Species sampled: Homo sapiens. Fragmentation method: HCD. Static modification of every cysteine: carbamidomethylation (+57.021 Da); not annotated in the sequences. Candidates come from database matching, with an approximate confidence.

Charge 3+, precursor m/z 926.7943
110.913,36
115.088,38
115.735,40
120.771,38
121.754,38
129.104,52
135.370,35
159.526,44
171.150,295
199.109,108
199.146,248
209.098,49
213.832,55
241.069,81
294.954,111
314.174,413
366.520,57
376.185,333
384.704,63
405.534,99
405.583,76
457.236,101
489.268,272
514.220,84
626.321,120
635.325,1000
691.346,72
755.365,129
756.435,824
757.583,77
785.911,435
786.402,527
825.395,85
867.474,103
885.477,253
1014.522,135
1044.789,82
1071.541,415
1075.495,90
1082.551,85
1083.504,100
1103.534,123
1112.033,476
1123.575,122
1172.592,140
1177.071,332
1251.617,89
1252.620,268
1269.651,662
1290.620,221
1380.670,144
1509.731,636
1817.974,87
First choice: [Acetyl]-AQGGLLRKQEEQEPTGEEPAVLGGDK
Conf.: 0.85
Precursor error: -7.9 ppm
Intensity explained: 54%
Bonds covered: 8 of 25
Taxon: Homo sapiens
Residues the ladder does not order: A1-E13, P19-V21, G23-K26
Peaks accounted for:
129.104,y1-H2O
199.109,int PT
376.185,y4
489.268,y5
514.220,int PTGEE
626.321,y13-H2O++
635.325,y13++
755.365,y15-NH3++
756.435,y8
867.474,y9-H2O
885.477,y9
1014.522,y10
1071.541,y11
1172.592,y12
1252.620,y13-NH3
1269.651,y13
1380.670,y14-H2O
1509.731,y15-NH3